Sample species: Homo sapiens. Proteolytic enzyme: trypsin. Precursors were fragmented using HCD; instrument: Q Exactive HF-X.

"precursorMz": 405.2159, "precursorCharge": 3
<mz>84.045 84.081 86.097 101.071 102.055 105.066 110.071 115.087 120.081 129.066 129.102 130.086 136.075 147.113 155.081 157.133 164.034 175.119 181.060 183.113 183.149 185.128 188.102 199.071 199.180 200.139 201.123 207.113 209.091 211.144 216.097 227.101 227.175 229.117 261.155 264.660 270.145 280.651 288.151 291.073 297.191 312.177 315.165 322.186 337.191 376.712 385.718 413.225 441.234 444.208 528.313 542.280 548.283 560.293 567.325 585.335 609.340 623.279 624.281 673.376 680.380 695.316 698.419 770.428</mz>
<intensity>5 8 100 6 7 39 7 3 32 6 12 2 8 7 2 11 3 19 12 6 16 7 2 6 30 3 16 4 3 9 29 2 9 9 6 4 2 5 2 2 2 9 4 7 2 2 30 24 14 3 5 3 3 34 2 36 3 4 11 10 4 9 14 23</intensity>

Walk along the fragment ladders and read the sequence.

The 3+ precursor at m/z 405.2159 corresponds to a neutral mass of 1212.626 Da.

y ladder from the C-terminus, baseline water + proton = 19.018:
y1 175.119: +156.101 = R
y2 312.177: +137.058 = H
y3 413.225: +101.048 = T
y4 560.293: +147.068 = F
y5 673.376: +113.083 = L/I
y6 770.428: +97.052 = P
How far from the last y ion to MH+? 443.21 = unidentified residues

b series, N-terminal residue first, counted from a proton (1.007):
b2 216.097: +215.090 = a gap that fits N + T, or Q + S (order open)
b3 315.165: +99.068 = V
b4 444.208: +129.043 = E

So far the sequence reads (215.090 Da)VEPLFTHR, with masses in place of the unread parts. Mass does not tell L from I, so L stands for either.

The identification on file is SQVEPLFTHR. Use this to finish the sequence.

SQ weighs 215.091, for the gap of 215.090.
The whole peptide comes to 1212.625 Da, against 1212.626 measured.

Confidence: secure, 99%
Peaks accounted for:
84.05 E-H2O immonium
86.10 L/I immonium
101.07 Q immonium
102.06 E immonium
110.07 H immonium
120.08 F immonium
175.12 y1
183.15 internal PL-CO
188.10 a2
199.07 b2-NH3
201.12 internal VE-CO
207.11 y3²⁺
209.09 internal EP-H2O
211.14 internal PL
216.10 b2
227.10 internal EP
229.12 internal VE
280.65 y4²⁺
312.18 y2
315.17 b3
337.19 y5²⁺
376.71 y6-H2O²⁺
385.72 y6²⁺
413.23 y3
441.23 y7-H2O²⁺
444.21 b4
542.28 y4-H2O
560.29 y4
673.38 y5
770.43 y6